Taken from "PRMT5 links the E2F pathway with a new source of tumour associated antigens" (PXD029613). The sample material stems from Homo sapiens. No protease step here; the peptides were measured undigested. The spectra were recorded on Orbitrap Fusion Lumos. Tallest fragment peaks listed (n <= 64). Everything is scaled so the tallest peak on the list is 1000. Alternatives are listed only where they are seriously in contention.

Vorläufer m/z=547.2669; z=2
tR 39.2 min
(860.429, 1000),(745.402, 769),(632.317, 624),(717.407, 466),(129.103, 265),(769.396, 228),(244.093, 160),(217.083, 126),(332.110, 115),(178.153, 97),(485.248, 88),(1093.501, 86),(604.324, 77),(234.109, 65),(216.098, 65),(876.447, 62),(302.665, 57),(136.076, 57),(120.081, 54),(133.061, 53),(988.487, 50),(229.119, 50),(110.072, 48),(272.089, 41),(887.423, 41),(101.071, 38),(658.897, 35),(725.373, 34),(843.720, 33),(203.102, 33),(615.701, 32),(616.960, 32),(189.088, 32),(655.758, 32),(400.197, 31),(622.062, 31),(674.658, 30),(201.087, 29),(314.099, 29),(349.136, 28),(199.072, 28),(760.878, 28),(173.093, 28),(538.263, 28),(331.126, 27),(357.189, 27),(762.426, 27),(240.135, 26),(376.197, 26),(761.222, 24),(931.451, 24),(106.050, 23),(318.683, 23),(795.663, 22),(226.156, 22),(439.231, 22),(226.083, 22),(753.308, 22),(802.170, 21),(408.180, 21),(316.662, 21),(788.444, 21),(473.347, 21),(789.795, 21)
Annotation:
106.05,y1
234.11,y2
349.14,y3
201.09,b2
357.19,b3
485.25,b5
632.32,b6
316.66,b6++
745.40,b7
860.43,b8
988.49,b9
216.10,y2-H2O
217.08,y2-NH3
331.13,y3-H2O
332.11,y3-NH3
173.09,a2
604.32,a6
717.41,a7
538.26,p-H2O++
229.12,internal-ID
244.09,internal-DQ
101.07,imm Q
120.08,imm F
Candidate: AERGAFIDQS
Match confidence: 99%
Chemical formula: C46H72N14O17
Monoisotopic mass: 1092.5200 Da
Share of listed intensity explained: 68%
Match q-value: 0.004
Source protein: Ribonucleoside-diphosphate reductase large subunit (RRM1, P23921)
Residues: 696-705